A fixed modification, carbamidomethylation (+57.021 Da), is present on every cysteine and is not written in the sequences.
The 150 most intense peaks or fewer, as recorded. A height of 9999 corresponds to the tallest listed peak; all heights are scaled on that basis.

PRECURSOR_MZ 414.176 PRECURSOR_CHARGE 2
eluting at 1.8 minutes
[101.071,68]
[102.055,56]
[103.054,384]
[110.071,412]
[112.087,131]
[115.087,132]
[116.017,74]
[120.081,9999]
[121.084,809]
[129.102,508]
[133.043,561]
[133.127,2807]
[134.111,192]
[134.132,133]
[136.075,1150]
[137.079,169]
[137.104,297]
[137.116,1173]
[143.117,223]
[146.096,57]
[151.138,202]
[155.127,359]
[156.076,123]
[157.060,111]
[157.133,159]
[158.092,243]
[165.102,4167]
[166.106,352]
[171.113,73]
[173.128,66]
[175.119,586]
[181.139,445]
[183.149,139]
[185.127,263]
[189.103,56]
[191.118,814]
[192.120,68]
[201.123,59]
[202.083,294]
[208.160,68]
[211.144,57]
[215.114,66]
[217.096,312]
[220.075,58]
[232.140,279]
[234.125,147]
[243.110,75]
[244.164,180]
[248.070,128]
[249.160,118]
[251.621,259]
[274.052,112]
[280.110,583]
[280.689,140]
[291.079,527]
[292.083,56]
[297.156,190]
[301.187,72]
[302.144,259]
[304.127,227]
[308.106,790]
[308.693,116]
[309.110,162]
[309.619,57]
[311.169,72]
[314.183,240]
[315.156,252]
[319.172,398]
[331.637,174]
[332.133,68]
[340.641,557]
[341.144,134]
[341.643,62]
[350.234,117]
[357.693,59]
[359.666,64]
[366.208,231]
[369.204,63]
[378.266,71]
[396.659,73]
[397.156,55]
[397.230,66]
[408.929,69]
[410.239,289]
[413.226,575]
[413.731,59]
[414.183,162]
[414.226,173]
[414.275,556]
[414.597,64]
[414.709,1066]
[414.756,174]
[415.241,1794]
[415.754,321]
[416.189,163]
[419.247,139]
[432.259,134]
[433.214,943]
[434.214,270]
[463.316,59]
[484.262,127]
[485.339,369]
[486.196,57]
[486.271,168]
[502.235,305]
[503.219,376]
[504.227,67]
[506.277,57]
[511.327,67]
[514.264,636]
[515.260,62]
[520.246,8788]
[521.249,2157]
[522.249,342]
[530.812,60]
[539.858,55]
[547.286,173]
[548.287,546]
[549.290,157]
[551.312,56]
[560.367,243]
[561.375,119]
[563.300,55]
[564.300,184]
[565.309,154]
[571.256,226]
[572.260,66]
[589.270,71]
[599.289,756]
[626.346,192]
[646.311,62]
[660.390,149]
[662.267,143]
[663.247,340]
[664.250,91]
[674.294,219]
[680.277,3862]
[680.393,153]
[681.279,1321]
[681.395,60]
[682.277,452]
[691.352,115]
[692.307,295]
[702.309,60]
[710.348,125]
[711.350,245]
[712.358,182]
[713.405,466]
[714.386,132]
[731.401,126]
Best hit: FCSNSGR
Posterior probability: 99%
Chemical formula: C32H50N12O12S
Explained intensity: 53%
Bond coverage: 6 of 6
From protein: Melanoma inhibitory activity protein 2 (MIA2, Q96PC5)
Location: 1235-1241
Protein's organism: Homo sapiens
Residues whose order the peaks leave open: none
Annotated peaks: 175.12 y1; 232.14 y2; 319.17 y3; 433.21 y4; 520.25 y5; 680.28 y6; 340.64 y6++; 308.11 b2; 158.09 y1-NH3; 215.11 y2-NH3; 302.14 y3-NH3; 416.19 y4-NH3; 502.24 y5-H2O; 503.22 y5-NH3; 251.62 y5-H2O++; 662.27 y6-H2O; 663.25 y6-NH3; 331.64 y6-H2O++; 280.11 a2; 202.08 internal SN; 220.08 internal CS-CO; 248.07 internal CS; 112.09 imm R-NH3; 120.08 imm F; 133.04 imm C(cam); 121.08 imm F isotope; 309.11 b2 isotope; 341.14 y6++ isotope; 341.64 y6++ 2nd isotope; 434.21 y4 isotope; 504.23 y5-NH3 isotope; 521.25 y5 isotope; 522.25 y5 2nd isotope; 664.25 y6-NH3 isotope; 681.28 y6 isotope; 682.28 y6 2nd isotope

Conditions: The origin of the sample is Homo sapiens. Experimental condition: extract: whole proteome; method: triplex SILAC (light/medium/heavy), basic reversed-phase fractionation, Q Exactive; silac mix: light lenalidomide 1 uM, medium lenalidomide 10 uM, heavy DMSO; fraction: 09. The sample was digested using trypsin. Ions fragmented via HCD.